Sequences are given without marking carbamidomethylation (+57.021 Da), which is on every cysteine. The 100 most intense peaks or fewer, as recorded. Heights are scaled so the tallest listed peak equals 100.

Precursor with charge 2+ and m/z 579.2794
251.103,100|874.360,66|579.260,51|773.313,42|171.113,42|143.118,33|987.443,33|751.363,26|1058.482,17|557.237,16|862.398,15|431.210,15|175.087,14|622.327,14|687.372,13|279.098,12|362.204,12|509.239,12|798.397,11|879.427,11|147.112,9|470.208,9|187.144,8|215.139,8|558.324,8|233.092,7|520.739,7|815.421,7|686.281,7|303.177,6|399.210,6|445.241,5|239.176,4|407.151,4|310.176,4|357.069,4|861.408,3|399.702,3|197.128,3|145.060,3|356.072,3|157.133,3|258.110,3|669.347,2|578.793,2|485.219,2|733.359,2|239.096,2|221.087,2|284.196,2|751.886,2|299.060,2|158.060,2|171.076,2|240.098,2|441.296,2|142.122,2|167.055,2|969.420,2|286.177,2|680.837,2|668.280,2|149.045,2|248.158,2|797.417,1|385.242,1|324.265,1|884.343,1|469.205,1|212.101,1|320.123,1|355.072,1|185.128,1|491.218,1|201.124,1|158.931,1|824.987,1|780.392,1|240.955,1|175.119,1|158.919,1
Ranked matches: {"VALTSESCYK": "firm"}
Modified residues: only the fixed ones; Share of listed intensity explained: 45%; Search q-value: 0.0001; Taxon: Caenorhabditis elegans
Fragment annotation: 143.118 [a2+]; 147.112 [y1+]; 157.133 [int AL-CO]; 171.113 [b2+]; 185.128 [int AL]; 187.144 [int LT-CO]; 197.128 [int LT-H2O]; 215.139 [int LT]; 284.196 [b3+]; 286.177 [int ALT]; 310.176 [y2+]; 385.242 [b4+]; 431.210 [int LTSE]; 470.208 [y3+]; 485.219 [y8-H2O++]; 520.739 [y9-H2O++]; 557.237 [y4+]; 686.281 [y5+]; 773.313 [y6+]; 874.360 [y7+]; 987.443 [y8+]; 1058.482 [y9+]

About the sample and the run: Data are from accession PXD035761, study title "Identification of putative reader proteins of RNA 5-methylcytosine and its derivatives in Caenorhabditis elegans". The sample material stems from Caenorhabditis elegans. Conditions of this sample: material: whole worm lysate, RNA bait pulldown; time: gravid adult; medium: NGM plates with E. coli HB101. The protease used was trypsin. The instrument was Q Exactive. Charge deconvolution was applied to those fragments whose charge was readable.